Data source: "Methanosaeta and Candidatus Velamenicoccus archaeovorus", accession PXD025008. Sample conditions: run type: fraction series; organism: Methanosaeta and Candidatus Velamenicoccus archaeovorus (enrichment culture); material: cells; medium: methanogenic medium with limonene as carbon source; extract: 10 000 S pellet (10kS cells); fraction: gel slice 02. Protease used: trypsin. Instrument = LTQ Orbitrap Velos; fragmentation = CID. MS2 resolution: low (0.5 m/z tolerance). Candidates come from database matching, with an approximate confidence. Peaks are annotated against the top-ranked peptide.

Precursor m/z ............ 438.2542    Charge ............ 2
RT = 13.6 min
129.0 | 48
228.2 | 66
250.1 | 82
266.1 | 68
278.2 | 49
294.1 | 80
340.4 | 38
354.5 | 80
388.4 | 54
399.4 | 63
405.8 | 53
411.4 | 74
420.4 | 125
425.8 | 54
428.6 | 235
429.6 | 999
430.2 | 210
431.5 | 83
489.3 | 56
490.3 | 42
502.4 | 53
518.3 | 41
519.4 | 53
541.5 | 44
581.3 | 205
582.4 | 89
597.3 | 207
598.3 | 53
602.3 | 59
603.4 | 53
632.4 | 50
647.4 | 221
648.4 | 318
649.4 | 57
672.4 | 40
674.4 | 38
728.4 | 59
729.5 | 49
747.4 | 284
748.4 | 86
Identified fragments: 228.2 -> b2; 411.4 -> b4-NH3; 429.6 -> p-H2O^2+; 502.4 -> y5-NH3; 519.4 -> y5; 541.5 -> b5; 648.4 -> y6; 649.4 -> y6 isotope; 672.4 -> b6; 747.4 -> y7; 748.4 -> y7 isotope
Shortlist: {"KVEAIMGK": 0.98}
PTMs: none
Formula: C38H70N10O11S
Share of listed intensity explained: 45%
Residues whose order the peaks leave open: A4-I5, G7-K8